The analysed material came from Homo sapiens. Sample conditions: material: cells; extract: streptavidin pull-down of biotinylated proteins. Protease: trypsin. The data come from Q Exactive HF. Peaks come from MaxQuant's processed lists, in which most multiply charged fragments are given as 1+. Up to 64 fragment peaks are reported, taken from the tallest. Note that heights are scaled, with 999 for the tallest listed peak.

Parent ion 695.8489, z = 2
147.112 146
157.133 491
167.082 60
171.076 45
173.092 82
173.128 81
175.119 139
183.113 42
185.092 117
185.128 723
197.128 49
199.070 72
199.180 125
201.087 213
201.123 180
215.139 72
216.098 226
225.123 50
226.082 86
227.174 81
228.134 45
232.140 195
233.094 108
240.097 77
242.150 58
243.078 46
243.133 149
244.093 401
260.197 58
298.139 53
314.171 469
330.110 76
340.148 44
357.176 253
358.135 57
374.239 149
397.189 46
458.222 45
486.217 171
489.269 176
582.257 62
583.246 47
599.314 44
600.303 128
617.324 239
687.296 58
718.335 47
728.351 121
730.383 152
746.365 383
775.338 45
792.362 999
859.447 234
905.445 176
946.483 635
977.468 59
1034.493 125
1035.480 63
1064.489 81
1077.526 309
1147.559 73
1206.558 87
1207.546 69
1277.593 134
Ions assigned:
- y1 +K, 147.11
- y2 +I, 260.20
- y3 +N, 374.24
- y4 +D, 489.27
- y5 +Q, 617.32
- y6 +E, 746.37
- y7 +L, 859.45
- y8 +S, 946.48
- y9 +M, 1077.53
- y10 +E, 1206.56
- y11 +A, 1277.59
- b2 +LA, 185.13
- b3 +E, 314.17
- y5-H2O, 599.31
- y5-NH3, 600.30
- y6-H2O, 728.35
- a2, 157.13
- internal AE-CO, 173.09
- internal SL-CO, 173.13
- internal SL-H2O, 183.11
- internal AE, 201.09
- internal SL, 201.12
- internal LE-CO, 215.14
- internal QD-CO, 216.10
- internal LE-H2O, 225.12
- internal NI, 228.13
- internal LE, 243.13
- internal QD, 244.09
- internal QDN, 358.14
- internal SLEQ, 458.22
- internal LEQD, 486.22
Sequences that fit:
1. LAEMSLEQDNIK (firm)
PTMs: none
Precursor mass error: +1.6 ppm
Share of listed intensity explained: 63%
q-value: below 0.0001
Organism: Homo sapiens
Residues whose order the peaks leave open: none